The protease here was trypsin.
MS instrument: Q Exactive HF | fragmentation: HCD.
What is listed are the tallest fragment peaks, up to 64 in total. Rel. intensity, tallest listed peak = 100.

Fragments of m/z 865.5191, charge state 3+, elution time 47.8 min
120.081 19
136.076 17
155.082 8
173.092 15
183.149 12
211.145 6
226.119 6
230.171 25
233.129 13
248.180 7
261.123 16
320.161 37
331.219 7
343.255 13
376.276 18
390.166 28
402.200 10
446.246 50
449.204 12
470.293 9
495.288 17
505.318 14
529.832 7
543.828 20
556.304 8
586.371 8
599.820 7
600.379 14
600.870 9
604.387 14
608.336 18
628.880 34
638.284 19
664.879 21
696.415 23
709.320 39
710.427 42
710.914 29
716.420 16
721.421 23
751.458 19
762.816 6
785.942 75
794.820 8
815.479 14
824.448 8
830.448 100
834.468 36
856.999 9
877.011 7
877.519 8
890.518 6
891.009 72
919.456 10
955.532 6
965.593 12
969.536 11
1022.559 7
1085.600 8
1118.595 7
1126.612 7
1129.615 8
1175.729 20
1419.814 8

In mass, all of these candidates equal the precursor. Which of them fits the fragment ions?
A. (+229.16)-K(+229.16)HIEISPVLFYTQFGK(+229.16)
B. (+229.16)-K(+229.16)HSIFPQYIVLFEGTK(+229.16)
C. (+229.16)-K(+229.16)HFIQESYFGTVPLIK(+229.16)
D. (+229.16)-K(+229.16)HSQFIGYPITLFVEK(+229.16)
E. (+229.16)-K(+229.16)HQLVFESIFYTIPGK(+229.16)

D, peptide (+229.16)-K(+229.16)HSQFIGYPITLFVEK(+229.16).

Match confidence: 0.99
Peak assignments:
imm(F): 120.081
imm(Y): 136.076
tag ion: 230.171
y(1): 376.276
b(4)^2: 470.293
y(2): 505.318
b(5)^2: 543.828
y(3)-H2O: 586.371
y(3): 604.387
b(7)^2: 628.880
y(4): 751.458
b(10)^2: 815.479
b(11)-H2O^2: 856.999
y(6): 965.593
y(8): 1175.729
b(8): 1419.814